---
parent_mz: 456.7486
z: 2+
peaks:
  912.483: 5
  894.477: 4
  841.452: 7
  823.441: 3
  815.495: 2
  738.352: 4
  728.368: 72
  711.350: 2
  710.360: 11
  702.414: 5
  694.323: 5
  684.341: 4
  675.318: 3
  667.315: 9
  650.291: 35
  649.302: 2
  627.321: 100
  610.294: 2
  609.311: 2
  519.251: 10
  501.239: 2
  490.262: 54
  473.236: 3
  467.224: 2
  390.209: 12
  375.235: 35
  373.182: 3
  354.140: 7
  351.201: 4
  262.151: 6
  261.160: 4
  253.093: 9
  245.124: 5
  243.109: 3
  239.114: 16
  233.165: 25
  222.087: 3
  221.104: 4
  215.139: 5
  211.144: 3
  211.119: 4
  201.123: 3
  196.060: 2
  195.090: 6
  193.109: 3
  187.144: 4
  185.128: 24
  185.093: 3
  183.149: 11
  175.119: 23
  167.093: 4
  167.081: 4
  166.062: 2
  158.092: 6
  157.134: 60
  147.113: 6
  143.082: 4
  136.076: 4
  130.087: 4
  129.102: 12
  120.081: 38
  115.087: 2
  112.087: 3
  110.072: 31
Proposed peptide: ALTHDLSR
Est. probability: 0.99
Formula: C38H65N13O13
Monoisotopic mass: 911.4825 Da
Share of listed intensity explained: 67%
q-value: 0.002
Neutral mass: 911.483 Da
Explained peaks: 110.072 Imm-H; 112.087 Imm-R-NH3; 157.134 a2; 158.092 y1-NH3; 175.119 y1; 185.128 b2; 187.144 LT-CO internal; 201.123 LS internal; 211.119 TH-CO internal; 215.139 LT internal; 221.104 TH-H2O internal; 239.114 TH internal; 245.124 y2-NH3; 253.093 HD internal; 262.151 y2; 354.140 THD internal; 375.235 y3; 467.224 LTHD internal; 473.236 y4-NH3; 490.262 y4; 609.311 y5-H2O; 610.294 y5-NH3; 627.321 y5; 710.360 y6-H2O; 728.368 y6; 823.441 y7-H2O; 841.452 y7; 912.483 precursor

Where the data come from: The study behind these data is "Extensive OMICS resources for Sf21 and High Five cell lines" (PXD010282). The study's record names Spodoptera frugiperda and Trichoplusia ni. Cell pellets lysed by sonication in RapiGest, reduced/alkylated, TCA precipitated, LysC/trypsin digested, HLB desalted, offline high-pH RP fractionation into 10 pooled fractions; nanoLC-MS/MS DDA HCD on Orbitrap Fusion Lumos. Experimental condition: strain: Sf21; material: cells; extract: tryptic peptides, high pH reversed-phase prefractionated; method: MaxQuant Andromeda peak list, HCD FTMS. The protein sample was treated with trypsin for digestion. Processing: isotope clusters collapsed and converted to charge 1; other peaks left as measured.